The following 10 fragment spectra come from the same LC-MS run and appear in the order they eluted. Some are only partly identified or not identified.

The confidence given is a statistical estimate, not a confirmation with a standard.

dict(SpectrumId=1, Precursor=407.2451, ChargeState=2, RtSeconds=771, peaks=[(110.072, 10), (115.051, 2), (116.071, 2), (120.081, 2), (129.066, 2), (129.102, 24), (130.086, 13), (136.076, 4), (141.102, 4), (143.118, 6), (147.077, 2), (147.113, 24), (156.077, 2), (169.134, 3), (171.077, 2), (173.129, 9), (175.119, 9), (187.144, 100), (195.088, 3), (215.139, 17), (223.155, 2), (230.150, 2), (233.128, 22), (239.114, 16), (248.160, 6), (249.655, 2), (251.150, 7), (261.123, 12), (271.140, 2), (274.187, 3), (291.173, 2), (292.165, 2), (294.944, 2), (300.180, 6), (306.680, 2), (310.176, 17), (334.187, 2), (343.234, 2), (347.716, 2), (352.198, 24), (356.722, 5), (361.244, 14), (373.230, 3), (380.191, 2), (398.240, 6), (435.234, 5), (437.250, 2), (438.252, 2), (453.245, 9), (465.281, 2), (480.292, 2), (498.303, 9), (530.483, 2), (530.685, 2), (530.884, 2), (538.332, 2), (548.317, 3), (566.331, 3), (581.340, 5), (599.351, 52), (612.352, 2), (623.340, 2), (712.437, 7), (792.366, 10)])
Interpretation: TLTHLTK
Confidence: 95%
Mass error: +0.1 ppm; Precursor neutral mass: 812.476 Da
What each peak is:
110.072	immonium H
129.102	y1-H2O
130.086	y1-NH3
147.113	y1
187.144	a2
215.139	b2
223.155	int. HL-CO
230.150	y2-H2O
239.114	int. TH
248.160	y2
249.655	y4 2+
251.150	int. HL
291.173	y5-H2O 2+
300.180	y5 2+
334.187	int. LTH-H2O
343.234	y3-H2O
347.716	y6-H2O 2+
352.198	int. LTH
356.722	y6 2+
361.244	y3
398.240	parent-H2O 2+
435.234	b4-H2O
453.245	b4
465.281	int. LTHL
480.292	y4-H2O
498.303	y4
538.332	a5
548.317	b5-H2O
566.331	b5
581.340	y5-H2O
599.351	y5
712.437	y6

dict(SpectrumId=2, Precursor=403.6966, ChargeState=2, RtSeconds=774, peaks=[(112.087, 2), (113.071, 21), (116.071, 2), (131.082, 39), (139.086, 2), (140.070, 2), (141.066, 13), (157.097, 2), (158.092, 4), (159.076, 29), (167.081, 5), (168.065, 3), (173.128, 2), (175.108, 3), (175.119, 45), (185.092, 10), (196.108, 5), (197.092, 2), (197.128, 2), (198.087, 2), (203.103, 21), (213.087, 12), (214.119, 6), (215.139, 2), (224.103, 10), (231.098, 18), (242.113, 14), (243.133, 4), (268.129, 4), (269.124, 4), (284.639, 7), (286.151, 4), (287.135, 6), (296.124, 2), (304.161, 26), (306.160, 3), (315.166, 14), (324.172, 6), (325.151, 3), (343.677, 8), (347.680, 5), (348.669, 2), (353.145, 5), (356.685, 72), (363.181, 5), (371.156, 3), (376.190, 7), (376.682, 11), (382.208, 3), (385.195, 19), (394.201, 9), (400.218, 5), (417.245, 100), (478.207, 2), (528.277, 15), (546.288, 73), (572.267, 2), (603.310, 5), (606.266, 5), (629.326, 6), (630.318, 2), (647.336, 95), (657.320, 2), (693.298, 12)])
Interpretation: ISQDGMR
Confidence: 90%
Mass error: +4.2 ppm; Precursor neutral mass: 805.379 Da
What each peak is:
112.087	immonium R-NH3
158.092	y1-NH3
173.128	a2
175.119	y1
231.098	y4-NH3 2+
306.160	y2
363.181	y3
478.207	y4
606.266	y5
693.298	y6

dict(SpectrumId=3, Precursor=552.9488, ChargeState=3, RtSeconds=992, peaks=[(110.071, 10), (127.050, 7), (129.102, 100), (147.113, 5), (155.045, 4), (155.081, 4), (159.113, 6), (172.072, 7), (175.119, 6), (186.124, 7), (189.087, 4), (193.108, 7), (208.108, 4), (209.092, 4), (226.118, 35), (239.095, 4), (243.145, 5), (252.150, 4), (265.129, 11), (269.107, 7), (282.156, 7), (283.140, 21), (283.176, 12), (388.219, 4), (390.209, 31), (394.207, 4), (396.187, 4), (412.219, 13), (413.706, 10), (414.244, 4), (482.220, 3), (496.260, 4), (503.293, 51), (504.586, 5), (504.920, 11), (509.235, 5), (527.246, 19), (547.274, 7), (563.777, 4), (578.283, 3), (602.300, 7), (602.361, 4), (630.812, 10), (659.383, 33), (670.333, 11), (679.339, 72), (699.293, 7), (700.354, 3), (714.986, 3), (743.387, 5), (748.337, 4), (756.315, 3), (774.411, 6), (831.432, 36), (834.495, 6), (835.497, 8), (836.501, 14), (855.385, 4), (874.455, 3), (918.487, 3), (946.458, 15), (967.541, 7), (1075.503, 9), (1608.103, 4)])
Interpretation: no reliable match
Precursor neutral mass: 1655.825 Da

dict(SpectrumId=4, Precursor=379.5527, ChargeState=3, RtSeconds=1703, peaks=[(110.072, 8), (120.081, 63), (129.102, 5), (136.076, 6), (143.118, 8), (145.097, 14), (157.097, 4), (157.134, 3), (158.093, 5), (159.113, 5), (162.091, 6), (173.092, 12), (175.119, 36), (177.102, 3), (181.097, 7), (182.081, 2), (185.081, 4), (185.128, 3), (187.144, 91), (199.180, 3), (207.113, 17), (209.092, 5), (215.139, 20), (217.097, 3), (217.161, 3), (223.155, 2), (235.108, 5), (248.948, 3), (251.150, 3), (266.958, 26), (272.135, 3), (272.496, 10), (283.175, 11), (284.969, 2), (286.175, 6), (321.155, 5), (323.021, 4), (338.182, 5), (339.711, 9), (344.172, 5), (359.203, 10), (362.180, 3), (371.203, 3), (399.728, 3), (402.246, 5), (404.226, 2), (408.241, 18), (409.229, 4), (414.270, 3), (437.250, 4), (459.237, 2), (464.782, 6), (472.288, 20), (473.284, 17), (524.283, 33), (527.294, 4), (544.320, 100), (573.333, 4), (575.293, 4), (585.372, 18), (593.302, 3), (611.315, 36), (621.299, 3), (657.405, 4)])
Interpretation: [Gln->pyro-Glu]-QPIHIRPHR
Confidence: 80%
Precursor neutral mass: 1135.636 Da
What each peak is:
110.072	immonium H
158.093	y1-NH3
175.119	y1
181.097	a2
209.092	b2
272.496	y6 3+
339.711	y5 2+
399.728	y6-NH3 2+
408.241	y6 2+
409.229	y3
459.237	b4
464.782	y7 2+
Further peaks fit a co-eluting peptide: TLAALNR (2+, m/z 379.73): b2 215.139, b3 286.175, y3 402.246, y4 473.284, y5 544.320, y6 657.405

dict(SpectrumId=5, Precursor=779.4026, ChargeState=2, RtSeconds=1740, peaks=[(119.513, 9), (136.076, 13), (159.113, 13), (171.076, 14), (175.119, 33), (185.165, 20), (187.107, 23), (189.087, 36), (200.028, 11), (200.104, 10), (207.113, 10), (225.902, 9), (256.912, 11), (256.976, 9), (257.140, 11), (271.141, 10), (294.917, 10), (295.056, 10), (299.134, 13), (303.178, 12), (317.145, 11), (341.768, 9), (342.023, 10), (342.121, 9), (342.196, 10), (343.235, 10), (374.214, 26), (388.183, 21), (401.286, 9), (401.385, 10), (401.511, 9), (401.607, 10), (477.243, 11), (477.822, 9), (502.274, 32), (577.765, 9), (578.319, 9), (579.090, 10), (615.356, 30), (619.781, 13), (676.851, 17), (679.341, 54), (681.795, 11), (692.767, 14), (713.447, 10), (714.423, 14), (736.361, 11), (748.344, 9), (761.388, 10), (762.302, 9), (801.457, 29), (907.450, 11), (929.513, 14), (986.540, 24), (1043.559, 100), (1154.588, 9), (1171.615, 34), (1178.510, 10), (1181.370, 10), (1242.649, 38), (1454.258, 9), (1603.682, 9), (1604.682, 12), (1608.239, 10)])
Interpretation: unidentified
Precursor neutral mass: 1556.791 Da

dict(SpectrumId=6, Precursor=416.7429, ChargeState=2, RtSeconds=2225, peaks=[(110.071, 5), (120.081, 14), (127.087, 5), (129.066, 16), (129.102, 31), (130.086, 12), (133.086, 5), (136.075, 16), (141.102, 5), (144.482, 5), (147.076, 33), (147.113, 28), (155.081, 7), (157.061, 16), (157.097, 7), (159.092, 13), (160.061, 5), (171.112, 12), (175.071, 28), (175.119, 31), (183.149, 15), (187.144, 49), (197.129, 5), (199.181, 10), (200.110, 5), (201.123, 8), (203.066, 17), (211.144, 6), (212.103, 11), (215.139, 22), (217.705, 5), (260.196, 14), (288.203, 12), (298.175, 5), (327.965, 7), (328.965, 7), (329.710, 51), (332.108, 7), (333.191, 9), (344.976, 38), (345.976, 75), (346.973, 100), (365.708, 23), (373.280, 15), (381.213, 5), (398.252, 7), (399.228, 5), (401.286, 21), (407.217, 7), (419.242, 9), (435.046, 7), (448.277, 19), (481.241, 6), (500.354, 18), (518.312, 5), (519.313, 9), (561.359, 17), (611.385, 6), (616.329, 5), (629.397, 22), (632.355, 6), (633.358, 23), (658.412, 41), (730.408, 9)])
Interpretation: SSPLSTLK
Confidence: 85%
Mass error: +1.3 ppm; Precursor neutral mass: 831.471 Da
What each peak is:
129.102	y1-H2O
130.086	y1-NH3
147.076	a2
147.113	y1
157.061	b2-H2O
175.071	b2
260.196	y2
298.175	int. SPL
329.710	y6 2+
448.277	y4
561.359	y5
658.412	y6

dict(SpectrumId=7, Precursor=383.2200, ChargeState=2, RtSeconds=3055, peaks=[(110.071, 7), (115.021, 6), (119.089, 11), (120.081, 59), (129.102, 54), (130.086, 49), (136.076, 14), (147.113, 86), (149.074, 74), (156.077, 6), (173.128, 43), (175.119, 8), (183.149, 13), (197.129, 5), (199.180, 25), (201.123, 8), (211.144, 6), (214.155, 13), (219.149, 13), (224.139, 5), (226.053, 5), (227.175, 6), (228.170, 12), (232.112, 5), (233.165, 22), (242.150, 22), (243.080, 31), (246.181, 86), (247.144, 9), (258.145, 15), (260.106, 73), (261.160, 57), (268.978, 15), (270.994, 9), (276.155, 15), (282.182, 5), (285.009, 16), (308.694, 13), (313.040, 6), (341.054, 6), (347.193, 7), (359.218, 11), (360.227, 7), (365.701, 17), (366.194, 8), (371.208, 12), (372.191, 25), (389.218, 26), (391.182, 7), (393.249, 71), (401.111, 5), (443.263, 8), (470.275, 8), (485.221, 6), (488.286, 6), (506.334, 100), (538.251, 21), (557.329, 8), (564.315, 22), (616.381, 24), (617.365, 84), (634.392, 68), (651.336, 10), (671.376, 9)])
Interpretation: no reliable match
Precursor neutral mass: 764.425 Da

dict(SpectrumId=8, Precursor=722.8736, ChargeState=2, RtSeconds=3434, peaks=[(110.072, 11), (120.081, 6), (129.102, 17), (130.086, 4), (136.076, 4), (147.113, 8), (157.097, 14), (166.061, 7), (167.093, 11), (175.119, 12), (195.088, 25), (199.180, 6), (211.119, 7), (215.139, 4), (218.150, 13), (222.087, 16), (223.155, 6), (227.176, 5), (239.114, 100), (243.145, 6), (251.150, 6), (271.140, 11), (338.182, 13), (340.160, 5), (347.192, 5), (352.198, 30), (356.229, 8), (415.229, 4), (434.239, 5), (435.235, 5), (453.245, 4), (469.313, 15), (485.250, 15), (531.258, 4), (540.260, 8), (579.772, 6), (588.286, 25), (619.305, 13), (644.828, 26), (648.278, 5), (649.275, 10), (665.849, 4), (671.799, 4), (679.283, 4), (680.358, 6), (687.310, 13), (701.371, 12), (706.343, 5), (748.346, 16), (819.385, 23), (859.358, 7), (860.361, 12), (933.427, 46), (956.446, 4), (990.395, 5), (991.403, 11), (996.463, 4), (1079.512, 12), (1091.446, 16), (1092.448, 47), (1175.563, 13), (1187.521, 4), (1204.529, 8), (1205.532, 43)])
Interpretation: no confident match
Precursor neutral mass: 1443.733 Da

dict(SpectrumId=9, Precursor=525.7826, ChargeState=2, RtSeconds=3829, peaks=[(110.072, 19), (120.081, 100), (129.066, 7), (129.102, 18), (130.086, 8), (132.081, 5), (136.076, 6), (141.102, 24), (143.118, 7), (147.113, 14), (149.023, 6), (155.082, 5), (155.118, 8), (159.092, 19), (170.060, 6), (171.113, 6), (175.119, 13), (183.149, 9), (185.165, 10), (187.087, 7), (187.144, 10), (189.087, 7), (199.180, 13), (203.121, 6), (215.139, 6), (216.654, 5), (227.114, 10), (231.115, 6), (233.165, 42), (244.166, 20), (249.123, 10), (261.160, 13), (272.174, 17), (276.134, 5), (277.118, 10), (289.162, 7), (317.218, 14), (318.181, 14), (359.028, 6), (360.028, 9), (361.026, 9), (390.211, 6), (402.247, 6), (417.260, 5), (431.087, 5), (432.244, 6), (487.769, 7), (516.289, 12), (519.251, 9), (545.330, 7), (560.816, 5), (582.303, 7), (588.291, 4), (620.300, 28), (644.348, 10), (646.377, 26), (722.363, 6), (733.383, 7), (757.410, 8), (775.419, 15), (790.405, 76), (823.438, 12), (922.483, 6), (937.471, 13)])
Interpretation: LFGLTEQSR
Confidence: 98%
Mass error: +0.1 ppm; Precursor neutral mass: 1049.551 Da
What each peak is:
120.081	immonium F
175.119	y1
233.165	a2
261.160	b2
318.181	b3
390.211	y3
519.251	y4
620.300	y5
733.383	y6
790.405	y7
937.471	y8

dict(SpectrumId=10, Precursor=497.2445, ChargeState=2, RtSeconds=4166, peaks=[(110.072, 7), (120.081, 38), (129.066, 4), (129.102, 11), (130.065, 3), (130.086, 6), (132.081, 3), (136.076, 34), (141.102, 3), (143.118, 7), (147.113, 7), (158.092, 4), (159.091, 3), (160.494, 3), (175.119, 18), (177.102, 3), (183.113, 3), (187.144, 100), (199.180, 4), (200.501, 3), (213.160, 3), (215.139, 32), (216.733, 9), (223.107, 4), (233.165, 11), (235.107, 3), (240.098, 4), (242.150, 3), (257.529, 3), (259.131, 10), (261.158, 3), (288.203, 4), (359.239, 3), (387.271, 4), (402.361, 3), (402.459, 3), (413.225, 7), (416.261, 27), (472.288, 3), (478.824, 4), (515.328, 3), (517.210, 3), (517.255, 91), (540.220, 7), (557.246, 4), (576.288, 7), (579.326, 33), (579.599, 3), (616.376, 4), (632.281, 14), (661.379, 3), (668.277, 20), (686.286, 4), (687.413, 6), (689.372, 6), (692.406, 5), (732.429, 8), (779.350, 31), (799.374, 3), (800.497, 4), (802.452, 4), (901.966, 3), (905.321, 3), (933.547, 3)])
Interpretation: TLFDPMGGR
Confidence: 55%
Precursor neutral mass: 992.474 Da
What each peak is:
120.081	immonium F
158.092	y1-NH3
175.119	y1
187.144	a2
215.139	b2
233.165	int. LF-CO
259.131	y5 2+
261.158	int. LF
517.255	y5
632.281	y6
779.350	y7

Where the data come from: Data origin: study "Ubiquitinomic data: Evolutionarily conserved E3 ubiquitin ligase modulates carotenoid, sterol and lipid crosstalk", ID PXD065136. Sample origin: Phaffia rhodozyma. The sample: strain: CBS 6938; genotype: wild type; material: cells; time: 12 h culture; extract: K-ε-GG ubiquitin remnant peptide enrichment. Proteolysis was carried out with trypsin. Spectra from Q Exactive HF-X, fragmentation method HCD.